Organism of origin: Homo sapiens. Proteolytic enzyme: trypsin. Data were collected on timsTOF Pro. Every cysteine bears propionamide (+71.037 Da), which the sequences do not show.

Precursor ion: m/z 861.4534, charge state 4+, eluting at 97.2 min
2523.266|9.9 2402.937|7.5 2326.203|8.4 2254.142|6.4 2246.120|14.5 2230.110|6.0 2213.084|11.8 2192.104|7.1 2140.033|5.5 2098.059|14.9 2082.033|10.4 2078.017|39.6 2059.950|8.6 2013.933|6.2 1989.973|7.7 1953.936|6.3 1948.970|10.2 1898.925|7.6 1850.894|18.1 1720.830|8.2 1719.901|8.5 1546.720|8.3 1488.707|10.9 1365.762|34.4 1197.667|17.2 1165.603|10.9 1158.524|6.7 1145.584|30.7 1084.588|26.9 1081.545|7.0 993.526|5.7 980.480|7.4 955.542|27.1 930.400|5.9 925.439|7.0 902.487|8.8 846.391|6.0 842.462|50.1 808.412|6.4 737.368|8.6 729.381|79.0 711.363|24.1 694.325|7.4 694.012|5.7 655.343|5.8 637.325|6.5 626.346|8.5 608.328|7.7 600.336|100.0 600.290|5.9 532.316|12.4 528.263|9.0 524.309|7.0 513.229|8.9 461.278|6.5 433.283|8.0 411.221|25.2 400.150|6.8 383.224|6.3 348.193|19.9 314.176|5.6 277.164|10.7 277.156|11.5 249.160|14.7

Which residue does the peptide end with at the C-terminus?
Lysine (K).

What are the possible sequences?
#1 YIAIASTTVETTDPEKEVEPALELLEPIDQK - 99%

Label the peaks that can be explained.
- y5, 600.336
- y6, 729.381
- y7, 842.462
- b19, 2078.017
- y12, 1365.762
- y8, 955.542
- y9, 1084.588
- EPAL internal, 411.221
- y6-H2O, 711.363
- b3, 348.193
- y10, 1197.667
- a2, 249.160
- b21, 2246.120
- b5, 532.316
- b2, 277.156
- b18, 1948.970
- y22, 2523.266
- b9-H2O, 902.487
- y11-NH3++, 626.346
- b16, 1720.830
- a4, 433.283
- y19, 2192.104
- PALEL internal, 524.309
- b17++, 925.439
- b4, 461.278

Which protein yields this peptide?
Rab GDP dissociation inhibitor alpha (GDI1, P31150), residues 349 to 379.

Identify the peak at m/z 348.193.
m/z 348.193 represents b3, namely the first 3 residues (YIA), charge 1+.